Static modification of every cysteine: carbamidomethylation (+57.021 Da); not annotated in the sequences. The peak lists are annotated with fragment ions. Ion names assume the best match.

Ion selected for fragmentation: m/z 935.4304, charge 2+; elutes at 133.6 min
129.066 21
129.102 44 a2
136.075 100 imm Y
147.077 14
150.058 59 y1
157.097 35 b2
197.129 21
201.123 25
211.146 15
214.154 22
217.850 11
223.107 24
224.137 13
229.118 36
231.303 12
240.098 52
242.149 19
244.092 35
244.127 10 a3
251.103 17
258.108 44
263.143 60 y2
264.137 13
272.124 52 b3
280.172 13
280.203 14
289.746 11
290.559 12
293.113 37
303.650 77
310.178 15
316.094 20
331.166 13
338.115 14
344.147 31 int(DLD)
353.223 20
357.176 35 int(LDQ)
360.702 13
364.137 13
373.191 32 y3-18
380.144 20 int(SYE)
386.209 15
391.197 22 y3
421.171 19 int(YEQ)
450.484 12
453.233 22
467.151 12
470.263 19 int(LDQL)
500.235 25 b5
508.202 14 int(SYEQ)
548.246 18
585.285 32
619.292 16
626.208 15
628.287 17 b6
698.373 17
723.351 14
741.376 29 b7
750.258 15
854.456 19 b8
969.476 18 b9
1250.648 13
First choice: GVDLDQLLDMSYEQLM
Posterior probability: 99%
Alternative assignments: none
Modified residues: none; Backbone bonds with an ion: 10 of 15; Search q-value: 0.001; Protein match: Small ribosomal subunit protein uS19 (RPS15, P62841); Position in protein: 19-34; Protein's organism: Homo sapiens; Neutral mass: 1868.846 Da; Specificity: one end was not made by the enzyme

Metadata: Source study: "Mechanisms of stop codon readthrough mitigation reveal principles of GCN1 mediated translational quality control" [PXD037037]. Species listed for the study: Caenorhabditis elegans and Homo sapiens. The enzyme used for digestion was trypsin. Acquired on Q Exactive HF with HCD.